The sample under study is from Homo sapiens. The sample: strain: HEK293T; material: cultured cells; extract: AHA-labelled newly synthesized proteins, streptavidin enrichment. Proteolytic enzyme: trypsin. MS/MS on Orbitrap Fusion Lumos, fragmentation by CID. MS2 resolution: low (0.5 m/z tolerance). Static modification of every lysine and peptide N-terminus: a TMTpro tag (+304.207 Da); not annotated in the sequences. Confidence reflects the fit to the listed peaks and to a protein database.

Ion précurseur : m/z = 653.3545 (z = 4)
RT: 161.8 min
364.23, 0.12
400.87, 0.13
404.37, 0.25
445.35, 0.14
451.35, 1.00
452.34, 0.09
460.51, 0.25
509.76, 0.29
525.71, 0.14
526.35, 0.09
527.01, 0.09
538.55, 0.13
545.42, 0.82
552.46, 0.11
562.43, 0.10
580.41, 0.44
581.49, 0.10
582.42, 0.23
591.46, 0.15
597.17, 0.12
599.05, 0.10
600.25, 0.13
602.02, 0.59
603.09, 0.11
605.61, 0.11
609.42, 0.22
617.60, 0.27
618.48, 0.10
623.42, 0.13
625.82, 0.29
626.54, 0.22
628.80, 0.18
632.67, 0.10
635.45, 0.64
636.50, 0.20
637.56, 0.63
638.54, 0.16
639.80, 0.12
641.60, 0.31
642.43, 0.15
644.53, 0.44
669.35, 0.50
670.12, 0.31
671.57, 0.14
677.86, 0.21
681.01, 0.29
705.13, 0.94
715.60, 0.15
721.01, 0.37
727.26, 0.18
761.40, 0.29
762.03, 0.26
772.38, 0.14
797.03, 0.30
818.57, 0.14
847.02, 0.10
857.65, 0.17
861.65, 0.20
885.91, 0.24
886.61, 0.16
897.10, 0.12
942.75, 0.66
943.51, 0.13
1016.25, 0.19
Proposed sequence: no confident match
Precursor neutral mass: 2609.389 Da